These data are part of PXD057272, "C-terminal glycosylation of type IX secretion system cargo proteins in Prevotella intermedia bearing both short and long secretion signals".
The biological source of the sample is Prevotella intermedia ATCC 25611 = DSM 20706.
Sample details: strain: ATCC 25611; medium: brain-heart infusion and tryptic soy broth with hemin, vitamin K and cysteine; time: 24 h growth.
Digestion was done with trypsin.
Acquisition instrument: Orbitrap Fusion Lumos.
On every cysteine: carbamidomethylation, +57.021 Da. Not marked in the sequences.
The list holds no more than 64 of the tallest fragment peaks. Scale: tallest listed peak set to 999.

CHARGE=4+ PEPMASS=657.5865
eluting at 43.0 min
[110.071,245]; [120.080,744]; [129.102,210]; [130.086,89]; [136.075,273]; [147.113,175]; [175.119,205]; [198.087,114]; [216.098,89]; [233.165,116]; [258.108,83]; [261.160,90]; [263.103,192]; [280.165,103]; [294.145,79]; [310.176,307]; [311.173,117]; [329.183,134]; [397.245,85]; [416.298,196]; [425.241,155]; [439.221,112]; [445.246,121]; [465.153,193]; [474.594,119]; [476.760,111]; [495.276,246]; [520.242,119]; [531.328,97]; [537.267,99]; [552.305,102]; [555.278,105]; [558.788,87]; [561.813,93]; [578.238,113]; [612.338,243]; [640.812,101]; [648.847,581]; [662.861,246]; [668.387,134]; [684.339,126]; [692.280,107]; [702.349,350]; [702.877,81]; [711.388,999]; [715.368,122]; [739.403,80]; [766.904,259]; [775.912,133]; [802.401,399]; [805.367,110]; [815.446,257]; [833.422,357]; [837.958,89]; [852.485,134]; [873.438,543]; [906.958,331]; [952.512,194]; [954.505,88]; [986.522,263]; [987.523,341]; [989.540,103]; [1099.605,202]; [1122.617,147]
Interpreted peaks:
175.119	y1
416.298	y3
531.328	y4
668.387	y5
952.512	y7
476.760	y7^2
1122.617	y9
561.813	y9^2
612.338	y10^2
662.861	y11^2
711.388	y12^2
474.594	y12^3
775.912	y13^2
833.422	y14^2
258.108	b2
555.278	b5
702.349	b6
702.877	y12-NH3^2
766.904	y13-H2O^2
537.267	b5-H2O
684.339	b6-H2O
233.165	int. LF-CO
261.160	int. LF
263.103	int. FD
445.246	int. PSLF
110.071	imm H
120.080	imm F
Rank 1: QEPSLFIFDEPTTGLHFHDIKR
Match probability: 0.99
Calculated mass: 2626.3180 Da
Error: -0.4 ppm
Matched intensity: 47%
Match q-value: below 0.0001
Precursor neutral mass: 2626.317 Da
Order taken from the database: Q1-E2, P3-L5, I7-F8, G14-L15, H16-F17, I20-K21
Further peaks fit a co-eluting peptide: QSILASYIEYK, 2+, precursor 657.85. Ions: y1 147.113, b2 216.098, y2 310.176, b3 329.183, y3 439.221, y4 552.305, y5 715.368, y6 802.401, y7 873.438, y8 986.522, y9 1099.605